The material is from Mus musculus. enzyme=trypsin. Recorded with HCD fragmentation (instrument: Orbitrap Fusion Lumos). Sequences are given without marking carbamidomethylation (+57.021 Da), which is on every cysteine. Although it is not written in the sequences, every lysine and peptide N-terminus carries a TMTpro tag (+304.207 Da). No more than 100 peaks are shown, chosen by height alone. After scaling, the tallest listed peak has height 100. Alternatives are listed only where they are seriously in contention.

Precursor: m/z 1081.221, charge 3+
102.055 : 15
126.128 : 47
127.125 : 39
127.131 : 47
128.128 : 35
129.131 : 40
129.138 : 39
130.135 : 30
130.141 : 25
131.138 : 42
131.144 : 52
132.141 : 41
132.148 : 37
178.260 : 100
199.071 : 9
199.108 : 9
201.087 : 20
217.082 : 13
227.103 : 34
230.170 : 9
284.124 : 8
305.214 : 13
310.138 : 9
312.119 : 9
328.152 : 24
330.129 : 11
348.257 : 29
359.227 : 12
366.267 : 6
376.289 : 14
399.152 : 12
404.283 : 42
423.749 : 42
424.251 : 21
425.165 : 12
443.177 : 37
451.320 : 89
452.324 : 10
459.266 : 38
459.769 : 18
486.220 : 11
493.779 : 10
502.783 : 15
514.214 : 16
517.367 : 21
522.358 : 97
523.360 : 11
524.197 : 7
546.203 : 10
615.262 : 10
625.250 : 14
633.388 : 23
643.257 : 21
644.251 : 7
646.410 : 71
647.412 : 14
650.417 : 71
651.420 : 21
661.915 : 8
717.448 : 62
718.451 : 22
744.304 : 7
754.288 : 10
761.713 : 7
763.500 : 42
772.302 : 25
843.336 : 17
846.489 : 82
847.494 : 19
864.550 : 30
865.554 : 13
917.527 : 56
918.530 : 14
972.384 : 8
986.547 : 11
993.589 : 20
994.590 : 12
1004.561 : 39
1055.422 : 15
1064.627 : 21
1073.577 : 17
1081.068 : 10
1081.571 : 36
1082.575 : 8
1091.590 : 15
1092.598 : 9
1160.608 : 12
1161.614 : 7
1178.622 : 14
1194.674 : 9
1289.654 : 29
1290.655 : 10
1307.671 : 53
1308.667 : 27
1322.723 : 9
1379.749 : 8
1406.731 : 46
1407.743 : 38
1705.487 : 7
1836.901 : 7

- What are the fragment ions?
  451.320 -> y_1 +K, 522.358 -> y_2 +A, 650.417 -> y_3 +Q, 763.500 -> y_4 +L, 864.550 -> y_5 +T, 993.589 -> y_6 +E, 1064.627 -> y_7 +A, 1322.723 -> y_9 +EE, 404.283 -> b_1 +V, 517.367 -> b_2 +L, 646.410 -> b_3 +E, 717.448 -> b_4 +A, 846.489 -> b_5 +E, 917.527 -> b_6 +A, 1004.561 -> b_7 +S, 1091.590 -> b_8 +S, 1178.622 -> b_9 +S, 1307.671 -> b_10 +E, 1406.731 -> b_11 +V, 633.388 -> y_3-NH3, 986.547 -> b_7-H2O, 1073.577 -> b_8-H2O, 1160.608 -> b_9-H2O, 1289.654 -> b_10-H2O, 376.289 -> a_1, 199.071 -> internal SE-H2O, 199.108 -> internal PE-CO, 201.087 -> internal EA, 217.082 -> internal SE, 227.103 -> internal PE, 310.138 -> internal PET-H2O, 312.119 -> internal EAE-H2O, 328.152 -> internal PET, 330.129 -> internal EAE, 443.177 -> internal PETD, 514.214 -> internal PETDA, 643.257 -> internal PETDAE, 102.055 -> immonium E, 305.214 -> tag ion, 126.128 -> reporter ion, 127.125 -> reporter ion, 127.131 -> reporter ion, 128.128 -> reporter ion, 129.131 -> reporter ion, 129.138 -> reporter ion, 130.135 -> reporter ion, 130.141 -> reporter ion, 131.138 -> reporter ion, 131.144 -> reporter ion, 132.141 -> reporter ion, 132.148 -> reporter ion, 452.324 -> y_1 isotope, 523.360 -> y_2 isotope, 647.412 -> b_3 isotope, 651.420 -> y_3 isotope, 718.451 -> b_4 isotope, 847.494 -> b_5 isotope, 865.554 -> y_5 isotope, 918.530 -> b_6 isotope, 994.590 -> y_6 isotope, 1092.598 -> b_8 isotope, 1161.614 -> b_9-H2O isotope, 1290.655 -> b_10-H2O isotope, 1308.667 -> b_10 isotope, 1407.743 -> b_11 isotope

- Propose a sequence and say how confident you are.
  VLEAEASSSEVPETDAEEAETLQAK [near certain]